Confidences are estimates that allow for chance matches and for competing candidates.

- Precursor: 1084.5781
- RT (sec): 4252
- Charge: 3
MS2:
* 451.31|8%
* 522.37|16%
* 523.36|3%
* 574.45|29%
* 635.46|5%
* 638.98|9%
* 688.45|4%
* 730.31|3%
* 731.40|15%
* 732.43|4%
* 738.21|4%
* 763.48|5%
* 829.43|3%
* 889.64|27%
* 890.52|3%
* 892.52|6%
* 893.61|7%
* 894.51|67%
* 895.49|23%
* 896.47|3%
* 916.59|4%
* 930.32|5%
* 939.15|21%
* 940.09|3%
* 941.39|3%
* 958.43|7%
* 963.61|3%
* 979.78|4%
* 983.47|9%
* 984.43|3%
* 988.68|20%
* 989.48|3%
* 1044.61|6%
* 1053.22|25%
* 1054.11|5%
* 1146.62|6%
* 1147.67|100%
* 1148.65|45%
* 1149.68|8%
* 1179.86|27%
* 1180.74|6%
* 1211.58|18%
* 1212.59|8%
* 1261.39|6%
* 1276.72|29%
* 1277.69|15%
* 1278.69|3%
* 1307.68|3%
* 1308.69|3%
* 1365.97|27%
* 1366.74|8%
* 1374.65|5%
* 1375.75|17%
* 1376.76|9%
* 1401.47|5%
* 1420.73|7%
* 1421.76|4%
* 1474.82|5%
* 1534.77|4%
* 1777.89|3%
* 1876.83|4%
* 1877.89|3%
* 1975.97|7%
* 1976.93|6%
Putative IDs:
#1 (tmtpro)-VQAQYPGVC(cam)INNEVVEPSAEQIAK(tmtpro)	very strong
Formula: C130[13C]14H233N33[15N]4O45S | Monoisotopic mass: 3250.7153 Da | Mass error: -0.9 ppm | Backbone bonds with an ion: 14 of 23 | Taxon: Homo sapiens | Order not shown by the fragments: V1-Q4, P6-C9, N12-E13, E16-S18
Peak labels:
  451.31 y(1) +K(tmtpro)
  522.37 y(2) +A
  635.46 y(3) +I
  763.48 y(4) +Q
  892.52 y(5) +E
  963.61 y(6) +A
  1276.72 y(9) +EPS
  638.98 y(9) 2+
  1375.75 y(10) +V
  688.45 y(10) 2+
  1474.82 y(11) +V
  916.59 y(14) 2+ +NNE
  1179.86 y(19) 2+
  1261.39 y(20) 2+ +Y
  731.40 b(4)
  894.51 b(5) +Y
  1307.68 b(9)
  1420.73 b(10) +I
  1534.77 b(11) +N
  1777.89 b(13) +NE
  889.64 b(13) 2+
  1876.83 b(14) +V
  939.15 b(14) 2+
  1975.97 b(15) +V
  988.68 b(15) 2+
  1365.97 b(22) 2+
  574.45 y(8) 2+ or b(8) 2+
  1053.22 y(16) 2+ or b(16) 2+
  1147.67 y(8) or b(8)
  523.36 y(2) 13C
  732.43 b(4) 13C
  895.49 b(5) 13C
  1277.69 y(9) 13C
  1308.69 b(9) 13C
  1376.76 y(10) 13C
  1421.76 b(10) 13C
  1877.89 b(14) 13C
  1976.93 b(15) 13C

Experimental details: The specimen is from Homo sapiens. Conditions of this sample: material: retina (macular punch inferior to fovea); mixed in multiplex: post-mortem interval 12 h and 18 h, 7 donors; fraction: high pH fraction 23% acetonitrile. Enzyme used for proteolysis: trypsin. These are CID spectra acquired on Orbitrap Eclipse. Fragment m/z values are accurate only to about 0.5.